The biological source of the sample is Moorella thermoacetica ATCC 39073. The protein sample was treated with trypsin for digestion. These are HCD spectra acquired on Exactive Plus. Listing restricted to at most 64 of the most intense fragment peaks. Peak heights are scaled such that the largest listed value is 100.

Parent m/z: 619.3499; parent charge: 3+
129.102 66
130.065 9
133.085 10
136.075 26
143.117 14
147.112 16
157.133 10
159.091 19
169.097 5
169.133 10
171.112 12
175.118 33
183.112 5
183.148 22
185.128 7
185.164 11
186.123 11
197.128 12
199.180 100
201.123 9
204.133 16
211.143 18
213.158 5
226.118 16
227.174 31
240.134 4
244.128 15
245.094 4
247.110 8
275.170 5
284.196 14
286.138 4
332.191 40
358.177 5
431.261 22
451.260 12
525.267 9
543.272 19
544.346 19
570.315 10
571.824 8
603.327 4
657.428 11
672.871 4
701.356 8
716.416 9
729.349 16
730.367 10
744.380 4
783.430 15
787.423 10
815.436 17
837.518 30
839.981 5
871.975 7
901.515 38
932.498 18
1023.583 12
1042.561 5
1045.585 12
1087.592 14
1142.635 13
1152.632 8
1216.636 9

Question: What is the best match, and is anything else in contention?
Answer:
  ILGLDKEWPM(+15.99)ILVGAGK - 99%

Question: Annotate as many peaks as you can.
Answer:
- 129.102: y1-H2O
- 143.117: internal LG-CO
- 147.112: y1
- 159.091: immonium W
- 171.112: internal LG
- 185.164: internal LV-CO
- 186.123: y2-H2O
- 199.180: a2
- 204.133: y2
- 213.158: internal LV
- 227.174: b2
- 244.128: internal DK
- 245.094: internal PM(+15.99)
- 275.170: y3
- 284.196: b3
- 286.138: internal GLD
- 332.191: y4
- 358.177: internal PM(+15.99)I
- 431.261: y5
- 451.260: y9++
- 544.346: y6
- 657.428: y7
- 672.871: y12++
- 783.430: y15-CH4SO++
- 815.436: y15++
- 837.518: y9-CH4SO
- 839.981: y16-CH4SO++
- 871.975: y16++
- 901.515: y9
- 1087.592: y10
- 1152.632: y11-CH4SO
- 1216.636: y11

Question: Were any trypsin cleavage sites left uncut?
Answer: Missed after K6; count 1.

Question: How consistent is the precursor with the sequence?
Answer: The calculated value is m/z 619.3499, and the resulting error is +0.1 ppm.

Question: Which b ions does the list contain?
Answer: b2 and b3.

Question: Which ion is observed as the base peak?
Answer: m/z 199.180 is identified as a2, representing the first 2 residues (IL), charge 1+, minus CO.